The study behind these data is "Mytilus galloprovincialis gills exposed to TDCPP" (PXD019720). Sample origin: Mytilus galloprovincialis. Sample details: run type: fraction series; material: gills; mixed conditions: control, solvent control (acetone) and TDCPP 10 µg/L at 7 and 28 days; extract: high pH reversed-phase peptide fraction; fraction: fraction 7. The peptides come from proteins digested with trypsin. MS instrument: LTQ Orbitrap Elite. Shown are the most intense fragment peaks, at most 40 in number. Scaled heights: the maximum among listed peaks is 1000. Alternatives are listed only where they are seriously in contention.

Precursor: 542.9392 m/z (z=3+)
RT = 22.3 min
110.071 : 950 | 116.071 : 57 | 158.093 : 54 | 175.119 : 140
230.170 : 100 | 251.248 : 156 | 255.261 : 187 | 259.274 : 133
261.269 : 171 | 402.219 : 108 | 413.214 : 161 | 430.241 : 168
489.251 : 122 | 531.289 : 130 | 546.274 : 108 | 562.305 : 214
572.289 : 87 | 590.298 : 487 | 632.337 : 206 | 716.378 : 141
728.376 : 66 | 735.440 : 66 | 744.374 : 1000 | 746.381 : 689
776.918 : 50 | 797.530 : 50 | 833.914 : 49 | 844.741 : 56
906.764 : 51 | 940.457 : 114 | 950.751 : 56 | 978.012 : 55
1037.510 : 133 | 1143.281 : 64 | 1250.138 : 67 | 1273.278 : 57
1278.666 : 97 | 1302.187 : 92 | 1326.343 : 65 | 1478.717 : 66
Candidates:
1. [+229.1629]-GDSTPGHNTTPSAR 0.99
Modified residues: a TMT 6/10/11-plex tag on the N-terminus
Error: -0.2 ppm
Share of listed intensity explained: 74%
Bond coverage: 10 of 13
From protein: Splicing factor 3B subunit 1 (MGAL_10B092349B, A0A8B6BL43)
Position in protein: 269-282
Observed mass: 1625.796 Da
Residues whose order the peaks leave open: G1-D2, P11-A13
Annotated peaks:
110.071 : 950 imm H | 116.071 : 57 none | 158.093 : 54 y_1-NH3 | 175.119 : 140 y_1
230.170 : 100 intact tag | 251.248 : 156 none | 255.261 : 187 none | 259.274 : 133 none
261.269 : 171 none | 402.219 : 108 b_2 | 413.214 : 161 y_4-NH3 | 430.241 : 168 y_4
489.251 : 122 b_3 | 531.289 : 130 y_5 | 546.274 : 108 none | 562.305 : 214 a_4
572.289 : 87 b_4-H2O | 590.298 : 487 b_4 | 632.337 : 206 y_6 | 716.378 : 141 a_6
728.376 : 66 y_7-H2O | 735.440 : 66 none | 744.374 : 1000 b_6 | 746.381 : 689 y_7
776.918 : 50 none | 797.530 : 50 none | 833.914 : 49 none | 844.741 : 56 none
906.764 : 51 none | 940.457 : 114 y_9 | 950.751 : 56 none | 978.012 : 55 none
1037.510 : 133 y_10 | 1143.281 : 64 none | 1250.138 : 67 none | 1273.278 : 57 none
1278.666 : 97 none | 1302.187 : 92 none | 1326.343 : 65 none | 1478.717 : 66 none